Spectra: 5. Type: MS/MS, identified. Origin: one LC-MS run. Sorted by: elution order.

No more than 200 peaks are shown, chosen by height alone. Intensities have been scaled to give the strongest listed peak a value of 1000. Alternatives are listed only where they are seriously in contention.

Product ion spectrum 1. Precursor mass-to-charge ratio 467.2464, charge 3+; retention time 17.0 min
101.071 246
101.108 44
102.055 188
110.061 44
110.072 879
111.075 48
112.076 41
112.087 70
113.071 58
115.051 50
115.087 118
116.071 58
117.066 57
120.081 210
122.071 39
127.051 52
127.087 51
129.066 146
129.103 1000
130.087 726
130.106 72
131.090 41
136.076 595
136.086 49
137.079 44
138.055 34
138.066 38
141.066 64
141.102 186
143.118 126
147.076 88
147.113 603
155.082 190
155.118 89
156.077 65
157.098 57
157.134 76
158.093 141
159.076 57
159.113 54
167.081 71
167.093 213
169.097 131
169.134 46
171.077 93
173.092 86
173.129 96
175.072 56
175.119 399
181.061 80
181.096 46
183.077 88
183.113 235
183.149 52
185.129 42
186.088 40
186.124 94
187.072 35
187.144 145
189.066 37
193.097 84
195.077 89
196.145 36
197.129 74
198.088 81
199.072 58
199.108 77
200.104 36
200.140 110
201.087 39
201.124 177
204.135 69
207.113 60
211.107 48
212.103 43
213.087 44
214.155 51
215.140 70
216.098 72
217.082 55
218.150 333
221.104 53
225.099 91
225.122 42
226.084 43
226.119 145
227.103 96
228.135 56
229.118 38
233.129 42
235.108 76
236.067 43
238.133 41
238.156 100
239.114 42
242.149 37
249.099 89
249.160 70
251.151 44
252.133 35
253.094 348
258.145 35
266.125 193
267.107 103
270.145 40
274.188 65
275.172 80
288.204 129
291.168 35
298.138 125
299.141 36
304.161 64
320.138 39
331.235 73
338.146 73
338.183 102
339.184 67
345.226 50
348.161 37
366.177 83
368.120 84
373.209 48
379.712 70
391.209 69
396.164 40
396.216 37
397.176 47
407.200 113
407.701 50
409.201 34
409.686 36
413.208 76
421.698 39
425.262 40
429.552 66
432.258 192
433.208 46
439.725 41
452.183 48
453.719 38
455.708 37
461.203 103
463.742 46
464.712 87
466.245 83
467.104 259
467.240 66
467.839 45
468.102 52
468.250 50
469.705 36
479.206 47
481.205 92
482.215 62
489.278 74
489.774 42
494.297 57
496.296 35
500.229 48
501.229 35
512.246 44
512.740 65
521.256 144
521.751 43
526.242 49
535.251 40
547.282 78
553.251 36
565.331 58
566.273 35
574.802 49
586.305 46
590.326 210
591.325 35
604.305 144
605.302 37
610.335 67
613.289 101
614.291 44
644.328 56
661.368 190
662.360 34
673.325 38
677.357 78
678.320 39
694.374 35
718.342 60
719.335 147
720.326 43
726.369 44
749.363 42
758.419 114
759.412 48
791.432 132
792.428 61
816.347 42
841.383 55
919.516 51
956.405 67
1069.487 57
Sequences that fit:
1) LDHDKPEAYIAK, very strong
PTMs: none; Chemical formula: C63H98N16O20; Calculated mass: 1398.7143 Da; Share of listed intensity explained: 35%
Ions assigned:
* 147.113 = y1
* 218.150 = y2
* 331.235 = y3
* 494.297 = y4
* 565.331 = y5
* 694.374 = y6
* 791.432 = y7
* 396.216 = y7++
* 919.516 = y8
* 586.305 = y10++
* 391.209 = y10+++
* 429.552 = y11+++
* 229.118 = b2
* 366.177 = b3
* 481.205 = b4
* 453.719 = b8++
* 1069.487 = b9
* 535.251 = b9++
* 129.103 = y1-H2O
* 130.087 = y1-NH3
* 200.140 = y2-H2O
* 677.357 = y6-NH3
* 211.107 = b2-H2O
* 409.201 = b7-H2O++
* 409.686 = b7-NH3++
* 526.242 = b9-H2O++
* 201.124 = a2
* 338.183 = a3
* 298.138 = internal PEA
* 368.120 = internal DHD
* 461.203 = internal PEAY
* 101.108 = imm(K)
* 102.055 = imm(E)
* 110.072 = imm(H)
* 136.076 = imm(Y)
* 111.075 = imm(H) iso1
* 130.106 = y1-H2O iso1
* 131.090 = y1-NH3 iso1
* 137.079 = imm(Y) iso1
* 299.141 = internal PEA iso1

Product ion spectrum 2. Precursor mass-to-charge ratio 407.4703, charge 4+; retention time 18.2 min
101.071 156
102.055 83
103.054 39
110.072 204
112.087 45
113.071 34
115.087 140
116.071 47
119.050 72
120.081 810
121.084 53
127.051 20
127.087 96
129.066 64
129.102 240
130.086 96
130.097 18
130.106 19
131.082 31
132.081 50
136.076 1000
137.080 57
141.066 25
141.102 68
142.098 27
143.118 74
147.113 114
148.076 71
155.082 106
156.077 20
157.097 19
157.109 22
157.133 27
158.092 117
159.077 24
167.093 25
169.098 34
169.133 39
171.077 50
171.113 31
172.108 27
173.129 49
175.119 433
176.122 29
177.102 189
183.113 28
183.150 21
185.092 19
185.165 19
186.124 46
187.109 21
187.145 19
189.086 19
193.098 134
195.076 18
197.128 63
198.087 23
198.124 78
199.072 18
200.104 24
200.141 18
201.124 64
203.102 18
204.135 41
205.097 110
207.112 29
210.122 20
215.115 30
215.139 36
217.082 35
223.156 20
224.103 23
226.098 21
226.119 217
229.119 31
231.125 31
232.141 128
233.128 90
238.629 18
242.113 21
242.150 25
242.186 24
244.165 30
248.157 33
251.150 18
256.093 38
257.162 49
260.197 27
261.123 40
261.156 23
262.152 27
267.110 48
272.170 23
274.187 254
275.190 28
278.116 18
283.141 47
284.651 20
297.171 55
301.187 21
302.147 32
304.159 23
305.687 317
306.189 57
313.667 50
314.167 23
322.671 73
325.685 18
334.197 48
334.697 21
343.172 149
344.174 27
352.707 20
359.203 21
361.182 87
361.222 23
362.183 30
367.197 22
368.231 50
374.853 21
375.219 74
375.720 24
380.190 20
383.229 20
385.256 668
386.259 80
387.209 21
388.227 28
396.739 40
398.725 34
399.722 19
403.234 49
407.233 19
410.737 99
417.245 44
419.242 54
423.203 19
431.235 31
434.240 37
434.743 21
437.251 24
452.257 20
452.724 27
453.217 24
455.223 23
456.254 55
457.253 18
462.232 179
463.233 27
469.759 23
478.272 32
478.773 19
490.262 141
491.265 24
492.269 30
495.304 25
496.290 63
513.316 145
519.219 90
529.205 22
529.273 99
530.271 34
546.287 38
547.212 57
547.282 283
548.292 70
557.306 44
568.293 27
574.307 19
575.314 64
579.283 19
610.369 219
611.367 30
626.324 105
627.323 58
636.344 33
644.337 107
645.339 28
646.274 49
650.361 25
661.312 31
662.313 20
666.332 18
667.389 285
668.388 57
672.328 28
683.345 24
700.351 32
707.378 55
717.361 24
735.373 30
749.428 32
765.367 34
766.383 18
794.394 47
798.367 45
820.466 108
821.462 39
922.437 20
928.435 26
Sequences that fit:
1) IKHEIGAAYPGSEVR, very strong
PTMs: none; Chemical formula: C72H115N21O22; Calculated mass: 1625.8526 Da; Share of listed intensity explained: 30%; From protein: Cell shape-determining protein MreB (mreB, A0A177PI38)
Ions assigned:
* 175.119 = y1
* 274.187 = y2
* 403.234 = y3
* 490.262 = y4
* 547.282 = y5
* 644.337 = y6
* 322.671 = y6++
* 242.186 = b2
* 127.087 = b3+++
* 749.428 = b7
* 375.219 = b7++
* 820.466 = b8
* 410.737 = b8++
* 492.269 = b9++
* 157.109 = y1-H2O
* 158.092 = y1-NH3
* 257.162 = y2-NH3
* 529.273 = y5-H2O
* 626.324 = y6-H2O
* 313.667 = y6-H2O++
* 200.104 = internal GAA
* 224.103 = internal PGS-H2O
* 242.113 = internal PGS
* 242.150 = internal IGA
* 362.183 = internal HEI-H2O
* 380.190 = internal HEI
* 102.055 = imm(E)
* 110.072 = imm(H)
* 112.087 = imm(R-NH3)
* 136.076 = imm(Y)
* 137.080 = imm(Y) iso1
* 176.122 = y1 iso1
* 275.190 = y2 iso1
* 314.167 = y6-H2O++ iso1
* 375.720 = b7++ iso1
* 491.265 = y4 iso1
* 627.323 = y6-H2O iso1
* 645.339 = y6 iso1
* 821.462 = b8 iso1
Further peaks fit a co-eluting peptide: RADLTDELER (3+, m/z 406.54): y2 304.159, b3 343.172, y3 417.245, b4 456.254, y4 546.287, b5 557.306, y5 661.312, b6 672.328

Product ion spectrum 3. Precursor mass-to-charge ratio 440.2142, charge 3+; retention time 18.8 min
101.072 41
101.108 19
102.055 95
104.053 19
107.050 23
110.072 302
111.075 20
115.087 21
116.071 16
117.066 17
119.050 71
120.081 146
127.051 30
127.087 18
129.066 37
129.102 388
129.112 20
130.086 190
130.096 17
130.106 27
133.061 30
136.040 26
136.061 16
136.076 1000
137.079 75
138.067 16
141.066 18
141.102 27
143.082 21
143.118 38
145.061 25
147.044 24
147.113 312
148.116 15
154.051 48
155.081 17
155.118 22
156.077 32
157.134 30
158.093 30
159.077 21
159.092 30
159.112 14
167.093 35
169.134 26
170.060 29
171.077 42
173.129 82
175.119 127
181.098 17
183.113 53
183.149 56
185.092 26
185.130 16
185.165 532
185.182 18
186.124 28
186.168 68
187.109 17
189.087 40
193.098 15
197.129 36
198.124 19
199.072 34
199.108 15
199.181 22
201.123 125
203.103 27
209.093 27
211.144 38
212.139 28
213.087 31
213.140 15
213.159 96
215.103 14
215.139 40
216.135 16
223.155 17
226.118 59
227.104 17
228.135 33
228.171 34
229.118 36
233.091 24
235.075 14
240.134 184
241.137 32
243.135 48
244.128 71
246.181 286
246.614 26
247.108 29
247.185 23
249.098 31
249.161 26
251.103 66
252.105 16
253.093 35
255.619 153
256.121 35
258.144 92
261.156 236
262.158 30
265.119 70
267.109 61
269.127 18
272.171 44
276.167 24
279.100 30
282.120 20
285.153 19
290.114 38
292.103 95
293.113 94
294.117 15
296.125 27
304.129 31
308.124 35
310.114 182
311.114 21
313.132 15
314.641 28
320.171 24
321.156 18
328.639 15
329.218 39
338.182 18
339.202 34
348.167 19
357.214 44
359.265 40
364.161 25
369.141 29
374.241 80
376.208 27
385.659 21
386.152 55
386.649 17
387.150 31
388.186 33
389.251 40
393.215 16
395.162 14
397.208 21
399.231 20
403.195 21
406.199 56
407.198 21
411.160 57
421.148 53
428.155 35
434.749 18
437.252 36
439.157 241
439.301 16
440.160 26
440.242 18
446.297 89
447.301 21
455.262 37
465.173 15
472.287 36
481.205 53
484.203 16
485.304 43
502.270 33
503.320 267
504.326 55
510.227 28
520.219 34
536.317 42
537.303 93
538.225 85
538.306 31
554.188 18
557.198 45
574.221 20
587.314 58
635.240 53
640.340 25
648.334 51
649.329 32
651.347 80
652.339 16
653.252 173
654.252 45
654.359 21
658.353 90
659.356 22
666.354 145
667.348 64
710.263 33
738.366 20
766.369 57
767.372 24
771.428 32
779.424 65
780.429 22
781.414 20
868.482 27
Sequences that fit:
1) GDHEVDYGSIVK, very strong
PTMs: none; Chemical formula: C57H87N15O21; Calculated mass: 1317.6201 Da; Share of listed intensity explained: 41%
Ions assigned:
* 147.113 = y1
* 246.181 = y2
* 359.265 = y3
* 446.297 = y4
* 503.320 = y5
* 781.414 = y7
* 310.114 = b3
* 538.225 = b5
* 653.252 = b6
* 129.102 = y1-H2O
* 130.086 = y1-NH3
* 228.171 = y2-H2O
* 215.139 = y4-NH3++
* 485.304 = y5-H2O
* 292.103 = b3-H2O
* 421.148 = b4-H2O
* 520.219 = b5-H2O
* 635.240 = b6-H2O
* 145.061 = a2
* 282.120 = a3
* 510.227 = a5
* 240.134 = internal GSI-H2O
* 258.144 = internal GSI
* 290.114 = internal YGS-H2O
* 308.124 = internal YGS
* 357.214 = internal GSIV
* 481.205 = internal DHEV
* 101.108 = imm(K)
* 102.055 = imm(E)
* 110.072 = imm(H)
* 136.076 = imm(Y)
* 111.075 = imm(H) iso1
* 137.079 = imm(Y) iso1
* 148.116 = y1 iso1
* 241.137 = internal GSI-H2O iso1
* 247.185 = y2 iso1
* 311.114 = b3 iso1
* 447.301 = y4 iso1
* 504.326 = y5 iso1
* 654.252 = b6 iso1

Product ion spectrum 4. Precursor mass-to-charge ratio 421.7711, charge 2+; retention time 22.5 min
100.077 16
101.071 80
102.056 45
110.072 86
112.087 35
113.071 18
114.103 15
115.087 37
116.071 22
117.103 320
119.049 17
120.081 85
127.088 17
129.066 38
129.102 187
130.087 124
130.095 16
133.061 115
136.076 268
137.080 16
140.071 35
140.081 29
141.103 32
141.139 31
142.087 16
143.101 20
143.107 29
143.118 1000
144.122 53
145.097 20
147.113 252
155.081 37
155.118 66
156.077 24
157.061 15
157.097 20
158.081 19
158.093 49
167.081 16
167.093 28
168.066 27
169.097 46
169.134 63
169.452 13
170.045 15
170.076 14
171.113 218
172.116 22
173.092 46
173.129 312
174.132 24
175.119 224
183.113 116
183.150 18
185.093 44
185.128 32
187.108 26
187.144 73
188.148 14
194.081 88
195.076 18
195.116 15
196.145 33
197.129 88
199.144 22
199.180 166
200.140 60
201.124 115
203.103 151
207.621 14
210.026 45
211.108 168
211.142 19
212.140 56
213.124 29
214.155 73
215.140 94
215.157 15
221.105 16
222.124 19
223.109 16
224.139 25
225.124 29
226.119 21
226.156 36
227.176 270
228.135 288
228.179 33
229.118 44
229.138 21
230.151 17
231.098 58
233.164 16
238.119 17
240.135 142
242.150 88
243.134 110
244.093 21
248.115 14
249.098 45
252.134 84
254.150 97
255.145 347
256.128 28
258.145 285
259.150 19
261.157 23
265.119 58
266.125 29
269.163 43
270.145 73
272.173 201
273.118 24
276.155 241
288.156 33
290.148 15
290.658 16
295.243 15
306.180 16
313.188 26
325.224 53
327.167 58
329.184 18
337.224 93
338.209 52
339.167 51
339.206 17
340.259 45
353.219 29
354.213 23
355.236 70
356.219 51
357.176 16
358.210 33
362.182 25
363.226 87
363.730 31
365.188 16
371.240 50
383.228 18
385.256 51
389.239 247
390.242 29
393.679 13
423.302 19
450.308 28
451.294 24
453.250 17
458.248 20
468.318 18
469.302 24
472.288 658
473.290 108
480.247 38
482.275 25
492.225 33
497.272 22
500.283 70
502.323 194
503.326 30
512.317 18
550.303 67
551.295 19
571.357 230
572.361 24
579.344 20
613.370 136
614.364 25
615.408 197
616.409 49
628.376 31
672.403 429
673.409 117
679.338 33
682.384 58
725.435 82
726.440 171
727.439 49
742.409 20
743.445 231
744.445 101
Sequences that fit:
1) VQILLEK, strong
PTMs: none; Chemical formula: C39H71N9O11; Calculated mass: 841.5273 Da; Share of listed intensity explained: 20%
Ions assigned:
* 147.113 = y1
* 276.155 = y2
* 389.239 = y3
* 502.323 = y4
* 615.408 = y5
* 228.135 = b2
* 129.102 = y1-H2O
* 130.087 = y1-NH3
* 258.145 = y2-H2O
* 726.440 = y6-NH3
* 211.108 = b2-NH3
* 200.140 = a2
* 101.071 = imm(Q)
* 102.056 = imm(E)
* 229.138 = b2 iso1
* 259.150 = y2-H2O iso1
* 390.242 = y3 iso1
* 503.326 = y4 iso1
* 616.409 = y5 iso1
* 727.439 = y6-NH3 iso1

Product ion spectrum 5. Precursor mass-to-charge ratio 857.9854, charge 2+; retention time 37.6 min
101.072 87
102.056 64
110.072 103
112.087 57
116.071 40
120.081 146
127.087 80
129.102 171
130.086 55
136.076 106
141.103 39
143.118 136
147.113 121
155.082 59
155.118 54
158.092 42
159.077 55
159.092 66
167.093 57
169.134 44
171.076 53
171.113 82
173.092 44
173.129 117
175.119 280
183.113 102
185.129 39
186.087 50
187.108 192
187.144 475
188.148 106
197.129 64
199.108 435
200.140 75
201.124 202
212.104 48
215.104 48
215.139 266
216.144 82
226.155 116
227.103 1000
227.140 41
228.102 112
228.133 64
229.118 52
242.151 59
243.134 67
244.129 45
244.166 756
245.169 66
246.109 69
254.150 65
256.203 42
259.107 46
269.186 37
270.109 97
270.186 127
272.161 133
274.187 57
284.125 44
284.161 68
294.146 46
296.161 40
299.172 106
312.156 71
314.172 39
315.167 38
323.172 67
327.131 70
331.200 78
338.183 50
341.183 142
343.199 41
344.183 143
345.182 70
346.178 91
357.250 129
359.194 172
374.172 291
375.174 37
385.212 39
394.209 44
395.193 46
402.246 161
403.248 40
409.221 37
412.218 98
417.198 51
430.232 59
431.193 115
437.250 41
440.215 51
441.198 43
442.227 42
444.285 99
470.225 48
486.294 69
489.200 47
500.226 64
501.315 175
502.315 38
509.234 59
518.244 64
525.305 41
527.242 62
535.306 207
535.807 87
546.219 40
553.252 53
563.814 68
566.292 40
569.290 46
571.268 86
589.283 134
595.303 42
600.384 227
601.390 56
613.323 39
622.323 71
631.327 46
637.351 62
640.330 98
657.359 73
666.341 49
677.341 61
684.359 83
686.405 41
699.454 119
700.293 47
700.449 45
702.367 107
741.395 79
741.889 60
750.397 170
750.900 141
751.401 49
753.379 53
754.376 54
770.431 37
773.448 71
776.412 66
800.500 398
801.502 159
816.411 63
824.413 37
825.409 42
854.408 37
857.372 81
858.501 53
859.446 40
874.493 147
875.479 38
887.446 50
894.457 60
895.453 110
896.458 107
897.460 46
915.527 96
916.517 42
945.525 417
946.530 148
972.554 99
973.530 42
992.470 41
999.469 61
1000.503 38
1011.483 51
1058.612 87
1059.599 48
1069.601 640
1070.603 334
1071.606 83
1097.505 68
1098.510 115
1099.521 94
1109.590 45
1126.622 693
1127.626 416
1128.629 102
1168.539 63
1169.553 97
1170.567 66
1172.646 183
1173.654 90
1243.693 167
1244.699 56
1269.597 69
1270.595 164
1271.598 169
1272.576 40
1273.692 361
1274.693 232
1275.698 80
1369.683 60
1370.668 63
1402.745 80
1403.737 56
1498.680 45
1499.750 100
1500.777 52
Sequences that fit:
1) LSTGLANIATSSLEIPK, very strong
PTMs: none; Chemical formula: C75H131N19O26; Calculated mass: 1713.9513 Da; Share of listed intensity explained: 22%; From protein: Exosortase (A1356_21010, A0AA91D912)
Ions assigned:
* 147.113 = y1
* 244.166 = y2
* 357.250 = y3
* 486.294 = y4
* 686.405 = y6
* 773.448 = y7
* 874.493 = y8
* 945.525 = y9
* 1058.612 = y10
* 1172.646 = y11
* 1243.693 = y12
* 201.124 = b2
* 359.194 = b4
* 657.359 = b7
* 129.102 = y1-H2O
* 130.086 = y1-NH3
* 226.155 = y2-H2O
* 227.140 = y2-NH3
* 183.113 = b2-H2O
* 284.161 = b3-H2O
* 341.183 = b4-H2O
* 525.305 = b6-H2O
* 640.330 = b7-NH3
* 173.129 = a2
* 331.200 = a4
* 242.151 = internal GLA
* 246.109 = internal STG
* 254.150 = internal TGL-H2O
* 272.161 = internal TGL
* 299.172 = internal LAN
* 343.199 = internal TGLA
* 417.198 = internal SSLE
* 102.056 = imm(E)
* 245.169 = y2 iso1
* 946.530 = y9 iso1
* 1173.654 = y11 iso1
* 1244.699 = y12 iso1
Further peaks fit a co-eluting peptide: DVPEFGPGDTVVVQVR (2+, m/z 857.44): y1 175.119, b2 215.104, y2 274.187, b3 312.156, y3 402.246, b4 441.198, y4 501.315, y5 600.384, y6 699.454, y7 800.500, y8 915.527, y9 972.554, y10 1069.601, y11 1126.622, y12 1273.692, y13 1402.745

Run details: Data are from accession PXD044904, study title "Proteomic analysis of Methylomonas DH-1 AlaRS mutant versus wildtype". Origin (species): Methylomonas sp. The study asks why a single-point mutation (L219M) in alanyl-tRNA synthetase raises lactate tolerance in the methanotroph Methylomonas sp. DH-1. Whole-cell proteomes of strains carrying wild-type AlaRS or AlaRS L219M were compared under normal growth and lactate stress. Sample details: strain: DH-1; material: cells; medium: nitrate mineral salts medium with 20% methane. Cleaved with trypsin. Acquisition details: instrument Q Exactive Plus, fragmentation HCD.